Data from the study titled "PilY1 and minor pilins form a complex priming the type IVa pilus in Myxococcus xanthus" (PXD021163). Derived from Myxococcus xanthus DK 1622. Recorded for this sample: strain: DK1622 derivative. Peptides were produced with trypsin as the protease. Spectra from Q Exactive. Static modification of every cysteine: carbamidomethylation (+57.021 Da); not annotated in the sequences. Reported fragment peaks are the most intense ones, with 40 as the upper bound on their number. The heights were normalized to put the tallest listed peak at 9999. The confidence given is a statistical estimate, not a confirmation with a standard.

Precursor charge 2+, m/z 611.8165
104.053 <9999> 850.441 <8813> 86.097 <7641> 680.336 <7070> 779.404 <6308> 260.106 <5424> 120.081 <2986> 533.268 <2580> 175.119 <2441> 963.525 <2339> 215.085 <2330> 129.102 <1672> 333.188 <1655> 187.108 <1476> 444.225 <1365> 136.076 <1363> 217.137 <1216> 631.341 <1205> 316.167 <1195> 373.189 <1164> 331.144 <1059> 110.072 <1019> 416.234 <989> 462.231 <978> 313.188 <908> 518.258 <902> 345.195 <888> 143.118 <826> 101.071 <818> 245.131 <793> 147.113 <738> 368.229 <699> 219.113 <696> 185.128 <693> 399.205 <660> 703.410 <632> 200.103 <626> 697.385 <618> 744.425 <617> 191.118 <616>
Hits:
1. GAMLAVFAESAR (99%)
Chemical formula: C53H87N15O16S; Cleavages seen: 8 of 11; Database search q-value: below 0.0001; Protein: Polyketide synthase type I (MXAN_4298, Q1D4F0); Location: 692-703; Stretches of unproven order: G1-M3, S10-A11
Ion assignments:
104.053 <9999>[Imm-M] 850.441 <8813>[y8] 86.097 <7641>[Imm-L/I] 680.336 <7070>[y6] 779.404 <6308>[y7] 260.106 <5424>[b3] 120.081 <2986>[Imm-F] 533.268 <2580>[y5] 175.119 <2441>[y1] 963.525 <2339>[y9] 215.085 <2330>[none] 129.102 <1672>[none] 333.188 <1655>[y3] 187.108 <1476>[none] 444.225 <1365>[b5] 136.076 <1363>[none] 217.137 <1216>[internal-ML-CO] 631.341 <1205>[none] 316.167 <1195>[internal-AML] 373.189 <1164>[b4] 331.144 <1059>[none] 110.072 <1019>[none] 416.234 <989>[a5] 462.231 <978>[y4] 313.188 <908>[none] 518.258 <902>[none] 345.195 <888>[a4] 143.118 <826>[none] 101.071 <818>[a2] 245.131 <793>[internal-ML] 147.113 <738>[none] 368.229 <699>[none] 219.113 <696>[internal-FA] 185.128 <693>[internal-LA] 399.205 <660>[none] 703.410 <632>[none] 200.103 <626>[none] 697.385 <618>[none] 744.425 <617>[none] 191.118 <616>[internal-FA-CO]